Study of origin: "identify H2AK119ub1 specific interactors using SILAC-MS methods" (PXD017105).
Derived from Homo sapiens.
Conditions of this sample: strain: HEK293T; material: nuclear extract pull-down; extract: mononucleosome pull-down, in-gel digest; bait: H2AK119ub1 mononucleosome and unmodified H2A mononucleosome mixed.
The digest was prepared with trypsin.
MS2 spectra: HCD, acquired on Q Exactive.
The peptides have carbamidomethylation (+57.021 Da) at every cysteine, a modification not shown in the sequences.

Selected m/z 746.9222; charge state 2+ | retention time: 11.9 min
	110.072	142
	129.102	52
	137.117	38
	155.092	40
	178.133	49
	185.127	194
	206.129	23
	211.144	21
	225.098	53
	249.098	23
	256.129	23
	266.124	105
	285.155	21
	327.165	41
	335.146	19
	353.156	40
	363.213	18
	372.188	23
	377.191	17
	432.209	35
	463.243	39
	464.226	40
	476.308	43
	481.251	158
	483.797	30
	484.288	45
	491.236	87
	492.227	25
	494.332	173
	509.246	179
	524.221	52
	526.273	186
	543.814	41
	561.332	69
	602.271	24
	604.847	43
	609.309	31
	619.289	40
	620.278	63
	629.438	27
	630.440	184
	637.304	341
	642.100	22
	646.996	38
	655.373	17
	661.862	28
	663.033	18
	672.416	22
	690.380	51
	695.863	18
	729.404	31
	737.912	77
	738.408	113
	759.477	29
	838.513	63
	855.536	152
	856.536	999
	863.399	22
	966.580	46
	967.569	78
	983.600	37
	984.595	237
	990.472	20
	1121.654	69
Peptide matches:
1) LGNSHQPEK[+8.0142]PLVR[+10.0083] (confidence 99%)
PTMs: a heavy SILAC label on K9 and a heavy SILAC label on R13
Precursor mass error: +1.5 ppm
Intensity explained: 76%
Cleavages seen: 10 of 12
Protein match: Double-strand break repair protein MRE11 (MRE11, P49959)
Position in protein: 352-364
Measured neutral mass: 1491.830 Da
Order not fixed by the main ion series: P10-V12
Ions assigned:
110.07 imm(H)
185.13 y1
211.14 int PL
225.10 int SH
266.12 int HQ
285.16 b3
335.15 int SHQ-H2O
353.16 int SHQ
363.21 int PEK[+8.0142]
372.19 b4
481.25 a5
483.80 y8-H2O^2
484.29 y8-NH3^2
491.24 b5-H2O
494.33 y4
509.25 b5
561.33 y9^2
604.85 y10^2
609.31 a6
619.29 b6-H2O
620.28 b6-NH3
630.44 y5
637.30 b6
661.86 y11^2
672.42 int PEK[+8.0142]PLV
690.38 y12^2
737.91 p-H2O^2
738.41 p-NH3^2
759.48 y6
856.54 y7
863.40 b8
966.58 y8-H2O
967.57 y8-NH3
984.60 y8
1121.65 y9